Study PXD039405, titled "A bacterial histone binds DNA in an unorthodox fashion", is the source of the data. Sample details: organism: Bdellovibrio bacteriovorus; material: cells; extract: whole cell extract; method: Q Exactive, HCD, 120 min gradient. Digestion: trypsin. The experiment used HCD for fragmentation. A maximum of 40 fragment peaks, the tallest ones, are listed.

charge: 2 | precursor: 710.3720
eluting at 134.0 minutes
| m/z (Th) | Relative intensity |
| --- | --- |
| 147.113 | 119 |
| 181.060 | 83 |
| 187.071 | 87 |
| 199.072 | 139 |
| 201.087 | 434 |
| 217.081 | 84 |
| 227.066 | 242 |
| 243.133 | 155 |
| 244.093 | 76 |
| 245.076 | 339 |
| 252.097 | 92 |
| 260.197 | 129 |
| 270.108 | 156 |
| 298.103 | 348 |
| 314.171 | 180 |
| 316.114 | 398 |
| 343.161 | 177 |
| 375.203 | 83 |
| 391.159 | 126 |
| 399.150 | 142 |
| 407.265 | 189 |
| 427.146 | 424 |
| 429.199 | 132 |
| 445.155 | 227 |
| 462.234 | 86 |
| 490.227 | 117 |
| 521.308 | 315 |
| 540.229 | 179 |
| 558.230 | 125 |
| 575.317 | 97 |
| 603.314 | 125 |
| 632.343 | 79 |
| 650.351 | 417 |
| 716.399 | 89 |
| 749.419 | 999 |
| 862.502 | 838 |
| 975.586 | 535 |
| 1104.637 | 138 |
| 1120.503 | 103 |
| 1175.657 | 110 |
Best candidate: EDAELIVENFLK [almost certain]
PTMs: none
Formula: C64H102N14O22
Precursor error: +0.1 ppm
Protein: NADPH-dependent FMN reductase-like domain-containing protein (B9G79_01490, A0A1Z3ND42)
Position in protein: 154-165
Species: Bdellovibrio bacteriovorus
Residues whose order the peaks leave open: E1-D2
Peak identities: y1 = 147.113 | internal DA = 187.071 | internal AE = 201.087 | a2 = 217.081 | b2-H2O = 227.066 | internal EL = 243.133 | internal EN = 244.093 | b2 = 245.076 | y2 = 260.197 | b3-H2O = 298.103 | internal AEL = 314.171 | b3 = 316.114 | internal VEN = 343.161 | internal NFL = 375.203 | internal ENF = 391.159 | y3 = 407.265 | b4-H2O = 427.146 | internal DAEL = 429.199 | b4 = 445.155 | internal VENF = 490.227 | y4 = 521.308 | b5-H2O = 540.229 | y5-H2O = 632.343 | y5 = 650.351 | y6 = 749.419 | y7 = 862.502 | y8 = 975.586 | y9 = 1104.637 | y10 = 1175.657